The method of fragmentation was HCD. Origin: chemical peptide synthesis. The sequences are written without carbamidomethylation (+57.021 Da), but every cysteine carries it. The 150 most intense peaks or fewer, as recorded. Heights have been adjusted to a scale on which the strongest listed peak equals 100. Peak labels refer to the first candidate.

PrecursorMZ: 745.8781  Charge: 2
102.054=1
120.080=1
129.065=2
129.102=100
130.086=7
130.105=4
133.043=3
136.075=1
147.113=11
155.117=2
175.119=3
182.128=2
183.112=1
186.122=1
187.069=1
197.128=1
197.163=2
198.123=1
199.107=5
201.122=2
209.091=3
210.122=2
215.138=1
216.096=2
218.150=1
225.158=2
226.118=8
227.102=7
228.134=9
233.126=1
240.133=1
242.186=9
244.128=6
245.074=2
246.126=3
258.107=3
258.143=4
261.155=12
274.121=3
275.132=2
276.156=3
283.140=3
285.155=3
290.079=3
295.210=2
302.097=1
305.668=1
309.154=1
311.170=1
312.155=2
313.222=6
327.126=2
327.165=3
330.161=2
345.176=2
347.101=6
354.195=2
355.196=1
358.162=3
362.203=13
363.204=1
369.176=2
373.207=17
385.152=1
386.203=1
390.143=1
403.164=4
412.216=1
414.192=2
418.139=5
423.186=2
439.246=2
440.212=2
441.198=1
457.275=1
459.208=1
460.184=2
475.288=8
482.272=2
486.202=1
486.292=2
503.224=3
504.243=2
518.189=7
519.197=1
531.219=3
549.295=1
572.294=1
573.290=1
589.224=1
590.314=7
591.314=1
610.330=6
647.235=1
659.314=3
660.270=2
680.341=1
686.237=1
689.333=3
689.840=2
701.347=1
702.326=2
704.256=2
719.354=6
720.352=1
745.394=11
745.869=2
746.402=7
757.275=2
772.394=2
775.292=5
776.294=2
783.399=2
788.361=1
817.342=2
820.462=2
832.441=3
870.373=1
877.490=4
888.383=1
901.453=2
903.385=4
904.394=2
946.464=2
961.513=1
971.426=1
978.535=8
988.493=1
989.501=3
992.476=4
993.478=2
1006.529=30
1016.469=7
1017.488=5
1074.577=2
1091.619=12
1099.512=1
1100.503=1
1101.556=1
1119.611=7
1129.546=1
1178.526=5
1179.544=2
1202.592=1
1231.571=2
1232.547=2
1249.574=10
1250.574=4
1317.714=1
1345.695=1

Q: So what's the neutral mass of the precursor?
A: The calculation (m/z − 1.00728) × 2 returns 1489.742 Da.

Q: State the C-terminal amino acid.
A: Lysine (K)

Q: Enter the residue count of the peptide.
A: Peptide length = 13 residues.

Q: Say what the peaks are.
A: 147.113 -> y1+ | 261.155 -> y2+ | 362.203 -> y3+ | 475.288 -> y4+ | 590.314 -> y5+ | 719.354 -> y6+ | 832.441 -> y7+ | 992.476 -> y8+ | 1178.526 -> y10+ | 1249.574 -> y11+ | 689.333 -> y12++ | 242.186 -> b2+ | 313.222 -> b3+ | 659.314 -> b6+ | 330.161 -> b6++ | 772.394 -> b7+ | 901.453 -> b8+ | 1016.469 -> b9+ | 1129.546 -> b10+ | 129.102 -> y1-H2O+ | 130.086 -> y1-NH3+ | 244.128 -> y2-NH3+ | 345.176 -> y3-NH3+ | 457.275 -> y4-H2O+ | 573.290 -> y5-NH3+ | 701.347 -> y6-H2O+ | 702.326 -> y6-NH3+ | 1231.571 -> y11-H2O+ | 1232.547 -> y11-NH3+ | 225.158 -> b2-NH3+ | 295.210 -> b3-H2O+ | 1101.556 -> a10+ | 258.107 -> internal-AGE | 347.101 -> internal-GEC | 358.162 -> internal-IED | 385.152 -> internal-ECI-H2O | 386.203 -> internal-KAGE | 403.164 -> internal-ECI | 418.139 -> internal-AGEC | 459.208 -> internal-EDIT | 460.184 -> internal-GECI | 518.189 -> internal-CIED | 102.054 -> immonium E | 133.043 -> immonium C(cam) | 130.105 -> y1-H2O+ isotope | 363.204 -> y3+ isotope | 519.197 -> internal-CIED isotope | 591.314 -> y5+ isotope | 689.840 -> y12++ isotope | 720.352 -> y6+ isotope | 993.478 -> y8+ isotope | 1250.574 -> y11+ isotope

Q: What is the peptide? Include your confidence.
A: LKAGECIEDITNK (99%)